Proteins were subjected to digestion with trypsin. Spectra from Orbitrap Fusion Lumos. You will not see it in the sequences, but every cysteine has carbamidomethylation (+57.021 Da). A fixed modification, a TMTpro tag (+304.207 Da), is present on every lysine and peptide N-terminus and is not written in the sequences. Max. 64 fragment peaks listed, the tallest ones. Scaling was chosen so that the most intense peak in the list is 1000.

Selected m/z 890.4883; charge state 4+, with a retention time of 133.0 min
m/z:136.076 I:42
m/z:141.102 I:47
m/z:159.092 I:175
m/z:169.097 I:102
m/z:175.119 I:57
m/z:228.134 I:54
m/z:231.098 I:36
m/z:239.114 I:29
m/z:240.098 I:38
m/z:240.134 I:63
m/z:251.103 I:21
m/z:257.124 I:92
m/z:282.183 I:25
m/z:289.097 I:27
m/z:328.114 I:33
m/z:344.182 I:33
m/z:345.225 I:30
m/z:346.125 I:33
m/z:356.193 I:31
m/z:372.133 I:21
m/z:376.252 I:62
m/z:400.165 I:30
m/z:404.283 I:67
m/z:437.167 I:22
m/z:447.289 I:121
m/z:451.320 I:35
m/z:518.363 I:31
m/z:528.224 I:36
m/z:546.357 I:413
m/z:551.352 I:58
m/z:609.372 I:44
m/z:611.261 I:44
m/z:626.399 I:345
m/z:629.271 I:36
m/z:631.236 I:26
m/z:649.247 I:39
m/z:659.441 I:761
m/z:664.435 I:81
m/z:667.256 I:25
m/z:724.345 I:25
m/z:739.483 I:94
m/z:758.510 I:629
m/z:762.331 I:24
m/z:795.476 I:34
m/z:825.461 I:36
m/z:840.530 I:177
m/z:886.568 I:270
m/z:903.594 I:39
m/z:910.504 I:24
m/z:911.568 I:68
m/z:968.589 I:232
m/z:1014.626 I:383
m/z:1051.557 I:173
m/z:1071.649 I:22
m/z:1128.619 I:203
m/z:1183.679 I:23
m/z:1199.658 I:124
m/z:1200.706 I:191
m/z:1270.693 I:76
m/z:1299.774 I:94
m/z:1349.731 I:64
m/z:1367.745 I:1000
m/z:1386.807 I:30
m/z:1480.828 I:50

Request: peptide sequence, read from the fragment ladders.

Precursor at m/z 890.4883 and 4+, hence neutral mass 3557.924 Da.

Series: y; read from: C-terminus; start: water plus a proton (19.018):
y1 175.119: +156.101 = R
y3 345.225: +170.106 = a gap consistent with A + V, or G + L/I
y? 626.399: +281.174 = a gap (residues unknown)
y? 739.483: +113.084 = L/I
y? 840.530: +101.047 = T
y? 911.568: +71.038 = A
y? 968.589: +57.021 = G
y? 1128.619: +160.030 = C(+57.02)
y? 1199.658: +71.039 = A
y? 1270.693: +71.035 = A
y? 1367.745: +97.052 = P
y? 1480.828: +113.083 = L/I
Gap between the last y ion and the whole peptide (MH+): 2078.10 = a gap (residues unknown)

Beginning at a proton (1.007), read the b ions from the N-terminus:
b1 376.252: +375.245 = A with the terminal +304.21
b2 447.289: +71.037 = A
b3 546.357: +99.068 = V
b4 659.441: +113.084 = L/I
b5 758.510: +99.069 = V
b6 886.568: +128.058 = Q
b7 1014.626: +128.058 = Q
b8 1200.706: +186.080 = W
b9 1299.774: +99.068 = V
b10 1386.807: +87.033 = S

From b 1386.807, y 1480.828 and the neutral mass: 692.30 = a gap (residues unknown)

The steps fix AAVLVQQWVS{692.30}LPAACGATL{281.174}{170.106}R, where a mass stands for residues that they leave open. Read L as L or I.

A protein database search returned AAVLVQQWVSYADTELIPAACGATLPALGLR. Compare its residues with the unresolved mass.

YADTEL accounts for the 692.30 gap (calc. 692.302).
PAL accounts for the 281.174 gap (calc. 281.174).
GL accounts for the 170.106 gap (calc. 170.106).
The peptide's calculated mass is 3557.924 Da.

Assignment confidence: 0.99
Annotated peaks: y14+ (1367.75); b4+ (659.44); b5+ (758.51); b3+ (546.36); b7+ (1014.63); y6+ (626.40); b6+ (886.57); y10+ (968.59); y11+ (1128.62); b8+ (1200.71); y8+ (840.53); imm(W) (159.09); y12+ (1199.66); b2+ (447.29); int PA (169.10); b9+ (1299.77); y7+ (739.48); int QQ (257.12); y13+ (1270.69); y9+ (911.57); y14-H2O+ (1349.73); int PAA (240.13); b1+ (376.25); y1+ (175.12); int VQ (228.13); y15+ (1480.83); int PA-CO (141.10); y6-NH3+ (609.37); imm(Y) (136.08); int TE (231.10); int PAACGA (528.22); int DTE-H2O (328.11); int TEL (344.18); int DTE (346.13); a3+ (518.36); int VQQ (356.19); int PAAC (400.17); b10+ (1386.81); y3+ (345.23); int ACG (289.10); int IPA (282.18); b8-NH3+ (1183.68); int SYAD (437.17); int SY (251.10)